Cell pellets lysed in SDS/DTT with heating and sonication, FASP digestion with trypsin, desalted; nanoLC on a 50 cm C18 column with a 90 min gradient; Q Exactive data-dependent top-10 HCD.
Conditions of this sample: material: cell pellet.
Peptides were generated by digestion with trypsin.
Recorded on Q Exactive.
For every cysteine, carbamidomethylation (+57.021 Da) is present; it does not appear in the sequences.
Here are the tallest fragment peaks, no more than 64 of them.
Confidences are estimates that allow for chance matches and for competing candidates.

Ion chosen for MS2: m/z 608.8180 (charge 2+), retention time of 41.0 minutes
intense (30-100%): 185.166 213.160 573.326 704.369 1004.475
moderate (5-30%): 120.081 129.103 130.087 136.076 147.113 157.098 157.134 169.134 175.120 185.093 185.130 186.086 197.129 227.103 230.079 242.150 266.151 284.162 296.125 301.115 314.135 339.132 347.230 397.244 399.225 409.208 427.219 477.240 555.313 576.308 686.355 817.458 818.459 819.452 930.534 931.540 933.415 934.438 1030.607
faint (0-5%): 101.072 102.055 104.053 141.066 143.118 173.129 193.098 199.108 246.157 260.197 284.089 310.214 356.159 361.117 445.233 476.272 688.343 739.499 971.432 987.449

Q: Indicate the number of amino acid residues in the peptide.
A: Length: 11 residues.

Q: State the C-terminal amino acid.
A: Lysine [K].

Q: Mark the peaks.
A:
- 147.11: y1
- 260.20: y2
- 347.23: y3
- 476.27: y4
- 573.33: y5
- 704.37: y6
- 1004.48: y9
- 213.16: b2
- 129.10: y1-H2O
- 130.09: y1-NH3
- 555.31: y5-H2O
- 686.36: y6-H2O
- 987.45: y9-NH3
- 185.17: a2
- 157.13: int. LA-CO
- 185.13: int. LA
- 186.09: int. AN
- 199.11: int. PE-CO
- 227.10: int. PE
- 230.08: int. ND
- 296.13: int. PES-H2O
- 301.12: int. AND
- 314.14: int. PES
- 361.12: int. NDM
- 427.22: int. PESL
- 102.06: imm. E
- 104.05: imm. M

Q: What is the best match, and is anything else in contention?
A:
* VLANDMPESLK | confident
Probable second peptide in the scan: SPVILQVSSGAR/2 at m/z 607.35, with y1 175.12, b2 185.09, y2 246.16, b3 284.16, b4 397.24, y5 477.24, y6 576.31, y8 817.46, y9 930.53